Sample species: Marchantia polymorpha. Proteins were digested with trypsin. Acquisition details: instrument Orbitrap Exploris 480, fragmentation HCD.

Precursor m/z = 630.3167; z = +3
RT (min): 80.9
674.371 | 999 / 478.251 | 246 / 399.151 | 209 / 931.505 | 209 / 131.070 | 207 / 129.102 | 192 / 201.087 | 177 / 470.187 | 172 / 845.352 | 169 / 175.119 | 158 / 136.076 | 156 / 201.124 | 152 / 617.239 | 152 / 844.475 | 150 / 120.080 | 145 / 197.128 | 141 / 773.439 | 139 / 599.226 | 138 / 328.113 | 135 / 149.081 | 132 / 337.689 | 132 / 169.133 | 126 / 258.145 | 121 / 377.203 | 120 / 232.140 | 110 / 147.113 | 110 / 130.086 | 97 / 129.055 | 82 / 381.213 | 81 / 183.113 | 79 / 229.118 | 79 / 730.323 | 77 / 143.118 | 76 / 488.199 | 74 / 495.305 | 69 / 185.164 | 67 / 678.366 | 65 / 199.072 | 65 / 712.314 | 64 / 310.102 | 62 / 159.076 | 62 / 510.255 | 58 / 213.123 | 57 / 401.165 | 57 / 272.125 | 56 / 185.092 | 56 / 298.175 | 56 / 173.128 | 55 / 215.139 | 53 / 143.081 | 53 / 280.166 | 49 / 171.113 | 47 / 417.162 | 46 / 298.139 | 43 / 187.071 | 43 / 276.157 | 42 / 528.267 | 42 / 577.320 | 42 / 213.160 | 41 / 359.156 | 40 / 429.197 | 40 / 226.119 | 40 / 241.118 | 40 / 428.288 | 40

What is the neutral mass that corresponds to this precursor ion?
Neutral mass = 3 × (m/z − 1.00728) = 1887.928 Da.

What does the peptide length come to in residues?
It contains 18 residues.

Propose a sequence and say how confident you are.
- ESEAAEIDISAVPVTTEK, 99%

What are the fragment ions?
147.113 y1 +K; 276.157 y2 +E; 377.203 y3 +T; 478.251 y4 +T; 577.320 y5 +V; 674.371 y6 +P; 337.689 y6++; 773.439 y7 +V; 844.475 y8 +A; 931.505 y9 +S; 417.162 b4; 488.199 b5 +A; 617.239 b6 +E; 730.323 b7 +I; 845.352 b8 +D; 129.102 y1-H2O; 130.086 y1-NH3; 258.145 y2-H2O; 199.072 b2-H2O; 328.113 b3-H2O; 399.151 b4-H2O; 470.187 b5-H2O; 599.226 b6-H2O; 712.314 b7-H2O; 143.081 AA internal; 143.118 AV-CO internal; 159.076 SA internal; 169.133 VP-CO internal; 171.113 AV internal; 173.128 IS-CO internal; 183.113 IS-H2O internal; 197.128 VP internal; 201.087 EA internal; 201.124 IS internal; 229.118 ID internal; 272.125 EAA internal; 280.166 PVT-H2O internal; 298.175 PVT internal; 359.156 SEAA internal; 401.165 EAAE internal; 429.197 AEID internal; 528.267 PVTTE internal

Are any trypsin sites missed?
The peptide contains none.

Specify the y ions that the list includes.
y1, y2, y3, y4, y5, y6, y7, y8 and y9.

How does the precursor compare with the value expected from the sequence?
Calc. m/z 630.3177, error -1.6 ppm.

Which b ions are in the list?
b4, b5, b6, b7 and b8.